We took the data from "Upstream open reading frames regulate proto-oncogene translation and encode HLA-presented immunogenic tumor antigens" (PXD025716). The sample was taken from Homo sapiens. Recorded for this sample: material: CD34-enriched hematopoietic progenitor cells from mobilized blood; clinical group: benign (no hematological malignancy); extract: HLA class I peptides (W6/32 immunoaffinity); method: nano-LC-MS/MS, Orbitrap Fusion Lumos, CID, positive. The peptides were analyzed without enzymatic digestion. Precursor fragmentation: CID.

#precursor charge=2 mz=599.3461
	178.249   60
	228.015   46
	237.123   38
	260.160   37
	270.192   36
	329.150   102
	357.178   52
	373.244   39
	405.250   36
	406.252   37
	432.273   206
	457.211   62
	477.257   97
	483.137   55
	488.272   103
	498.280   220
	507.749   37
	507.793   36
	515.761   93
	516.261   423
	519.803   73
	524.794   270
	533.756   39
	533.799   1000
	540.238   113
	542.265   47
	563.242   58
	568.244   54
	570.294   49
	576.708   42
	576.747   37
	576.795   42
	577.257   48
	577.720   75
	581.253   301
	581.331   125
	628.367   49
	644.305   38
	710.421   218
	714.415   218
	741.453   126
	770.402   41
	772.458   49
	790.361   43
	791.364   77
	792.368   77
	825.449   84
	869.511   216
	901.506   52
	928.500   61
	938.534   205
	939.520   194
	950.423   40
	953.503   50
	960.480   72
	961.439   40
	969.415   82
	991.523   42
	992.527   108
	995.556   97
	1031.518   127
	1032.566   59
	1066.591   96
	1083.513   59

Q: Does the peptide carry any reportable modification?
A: No, none.

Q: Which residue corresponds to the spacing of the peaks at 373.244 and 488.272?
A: The spacing comes out at 115.028. That corresponds to aspartate (D), residue mass 115.027.

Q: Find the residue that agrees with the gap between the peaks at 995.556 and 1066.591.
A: The interval measures 71.035 and matches alanine (A), residue mass 71.037.

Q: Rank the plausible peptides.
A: RLPETIDLGAL, 99%

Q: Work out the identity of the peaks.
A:
260.160 → y3
270.192 → b2
357.178 → internal-DLGA
373.244 → y4
488.272 → y5
498.280 → b9 2+
524.794 → b10-H2O 2+
533.799 → b10 2+
710.421 → b6
825.449 → b7
928.500 → y9
938.534 → b8
995.556 → b9
1066.591 → b10

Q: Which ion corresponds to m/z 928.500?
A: Peak m/z 928.500 -> y9: the last 9 residues (PETIDLGAL), charge 1+.

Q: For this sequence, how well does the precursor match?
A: theoretical_mz=599.3455; error=+1.0 ppm.

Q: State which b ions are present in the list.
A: b2, b6, b7, b8, b9 and b10.

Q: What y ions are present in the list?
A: y3, y4, y5 and y9.